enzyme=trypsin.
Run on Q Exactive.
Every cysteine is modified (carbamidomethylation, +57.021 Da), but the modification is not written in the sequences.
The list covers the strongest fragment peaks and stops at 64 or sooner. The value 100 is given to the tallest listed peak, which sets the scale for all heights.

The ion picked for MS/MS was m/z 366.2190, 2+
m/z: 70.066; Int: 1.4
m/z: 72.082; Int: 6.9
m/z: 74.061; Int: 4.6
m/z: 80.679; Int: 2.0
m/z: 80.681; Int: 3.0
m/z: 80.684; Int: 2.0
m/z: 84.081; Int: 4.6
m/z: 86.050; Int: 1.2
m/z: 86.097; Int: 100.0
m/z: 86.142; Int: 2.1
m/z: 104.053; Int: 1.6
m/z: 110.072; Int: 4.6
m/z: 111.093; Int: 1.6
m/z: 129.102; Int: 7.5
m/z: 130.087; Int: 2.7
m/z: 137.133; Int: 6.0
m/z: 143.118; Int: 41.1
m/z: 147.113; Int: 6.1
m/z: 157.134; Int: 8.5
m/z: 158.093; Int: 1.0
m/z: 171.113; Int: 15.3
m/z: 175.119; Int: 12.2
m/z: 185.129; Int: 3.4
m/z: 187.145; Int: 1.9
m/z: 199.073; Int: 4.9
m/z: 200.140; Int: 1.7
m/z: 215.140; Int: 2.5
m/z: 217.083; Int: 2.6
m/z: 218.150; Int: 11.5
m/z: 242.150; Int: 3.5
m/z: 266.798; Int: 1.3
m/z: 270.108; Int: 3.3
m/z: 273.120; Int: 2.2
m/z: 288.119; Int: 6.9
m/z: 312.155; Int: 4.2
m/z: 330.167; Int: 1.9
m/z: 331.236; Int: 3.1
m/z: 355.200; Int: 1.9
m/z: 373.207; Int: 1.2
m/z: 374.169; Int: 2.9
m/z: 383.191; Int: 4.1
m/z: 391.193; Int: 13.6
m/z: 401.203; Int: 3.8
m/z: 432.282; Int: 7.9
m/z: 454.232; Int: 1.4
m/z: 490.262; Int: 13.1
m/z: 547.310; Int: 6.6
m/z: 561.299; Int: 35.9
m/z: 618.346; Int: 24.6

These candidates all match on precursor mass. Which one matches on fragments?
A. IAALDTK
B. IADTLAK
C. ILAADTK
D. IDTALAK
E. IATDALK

B, namely IADTLAK. Matching b and y ions: 4 for A, 8 for B, 2 for C, 6 for D and 6 for E.

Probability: 99%
Assignments:
  74.061 Imm-T
  84.081 Imm-K-NH3
  86.097 Imm-L/I
  129.102 y1-H2O
  130.087 y1-NH3
  147.113 y1
  157.134 a2
  185.129 b2
  187.145 internal-TL-CO
  199.073 internal-DT-H2O
  200.140 y2-H2O
  215.140 internal-TL
  217.083 internal-DT
  218.150 y2
  270.108 internal-ADT-H2O
  288.119 internal-ADT
  312.155 internal-DTL-H2O
  330.167 internal-DTL
  331.236 y3
  373.207 a4
  383.191 b4-H2O
  401.203 b4
  432.282 y4
  547.310 y5
  618.346 y6
Apparently also in the isolation window: GLAVTDR, 2+, precursor 366.21. Ions: b2 171.113, y1 175.119, b3 242.150, y3 391.193, y4 490.262, y5 561.299